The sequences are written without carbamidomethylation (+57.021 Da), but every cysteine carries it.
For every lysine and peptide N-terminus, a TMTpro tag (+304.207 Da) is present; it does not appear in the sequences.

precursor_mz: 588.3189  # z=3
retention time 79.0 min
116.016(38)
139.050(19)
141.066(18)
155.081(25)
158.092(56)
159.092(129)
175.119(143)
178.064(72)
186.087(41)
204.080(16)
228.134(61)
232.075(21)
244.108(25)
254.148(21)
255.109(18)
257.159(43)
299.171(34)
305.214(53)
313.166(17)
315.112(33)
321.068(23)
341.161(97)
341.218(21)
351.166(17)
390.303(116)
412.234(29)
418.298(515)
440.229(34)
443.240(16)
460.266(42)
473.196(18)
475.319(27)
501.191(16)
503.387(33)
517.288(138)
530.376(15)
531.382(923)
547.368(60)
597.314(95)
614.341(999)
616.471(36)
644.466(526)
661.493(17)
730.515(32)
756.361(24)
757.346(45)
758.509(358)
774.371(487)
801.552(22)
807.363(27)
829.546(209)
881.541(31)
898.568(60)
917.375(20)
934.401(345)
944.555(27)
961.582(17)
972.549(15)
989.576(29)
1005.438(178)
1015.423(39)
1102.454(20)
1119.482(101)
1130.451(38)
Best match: ILLNACCPGWVR
Certainty: confident
Molecular formula: C72[13C]7H128N20[15N]2O19S2; Calculated monoisotopic mass: 1761.9343 Da; Bonds covered: 10 of 11; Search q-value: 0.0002; Observed mass: 1761.935 Da
Peak identities: {"155.08": "internal PG", "158.09": "y1-NH3", "159.09": "Imm-W", "175.12": "y1", "186.09": "internal NA", "204.08": "internal AC-CO", "228.13": "internal LN", "232.08": "internal AC", "244.11": "internal GW", "257.16": "y2-NH3", "299.17": "internal LNA", "305.21": "cleaved tag", "315.11": "internal CPG", "321.07": "internal CC", "341.16": "internal PGW", "341.22": "internal LLN", "390.30": "a1", "418.30": "b1", "440.23": "internal PGWV", "443.24": "y3-NH3", "460.27": "y3", "501.19": "internal CPGW", "503.39": "a2", "517.29": "y4", "531.38": "b2", "597.31": "y5-NH3", "614.34": "y5", "616.47": "a3", "644.47": "b3", "730.52": "a4", "757.35": "y6-NH3", "758.51": "b4", "774.37": "y6", "801.55": "a5", "829.55": "b5", "917.38": "y7-NH3", "934.40": "y7", "961.58": "a6", "972.55": "b6-NH3", "989.58": "b6", "1005.44": "y8", "1102.45": "y9-NH3", "1119.48": "y9"}

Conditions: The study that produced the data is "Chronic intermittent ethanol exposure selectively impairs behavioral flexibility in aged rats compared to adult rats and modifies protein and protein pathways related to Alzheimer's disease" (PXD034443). This one is from Rattus norvegicus. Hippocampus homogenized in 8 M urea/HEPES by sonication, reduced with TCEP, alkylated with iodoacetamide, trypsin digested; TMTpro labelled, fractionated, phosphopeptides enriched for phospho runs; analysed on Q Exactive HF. The sample: material: hippocampus; time: aged (70 weeks old at start); tmt mix: ethanol gavage and water gavage rats; fraction: 22. The proteins had been digested by trypsin. Acquisition was done on Q Exactive HF.